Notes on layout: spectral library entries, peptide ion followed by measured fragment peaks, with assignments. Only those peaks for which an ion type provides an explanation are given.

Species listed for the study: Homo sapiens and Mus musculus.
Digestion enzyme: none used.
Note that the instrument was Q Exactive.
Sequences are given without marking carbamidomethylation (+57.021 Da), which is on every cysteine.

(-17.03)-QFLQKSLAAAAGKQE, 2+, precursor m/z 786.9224
102.055 2 E immonium
120.081 2 F immonium
257.160 4 AGK internal
258.107 8 y(2)-H2O
259.090 7 y(2)-NH3
276.118 6 y(2)
372.190 8 b(3)
389.217 3 FLQ internal
400.253 2 KSLA internal
404.211 4 y(3)
461.234 7 y(4)
500.250 3 b(4)
532.272 6 y(5)
603.307 6 y(6)
674.342 7 y(7)
715.376 4 b(6)
745.383 5 y(8)
810.443 3 b(7)-H2O
828.460 2 b(7)
858.466 3 y(9)
945.493 11 y(10)
970.535 2 b(9)
1073.585 5 y(11)
1112.608 3 b(11)
1201.660 2 y(12)
1297.724 4 b(13)
1314.739 4 y(13)
1407.781 7 b(14)-H2O
1425.784 14 b(14)
1572.831 100 parent
Reliability: confident, 99%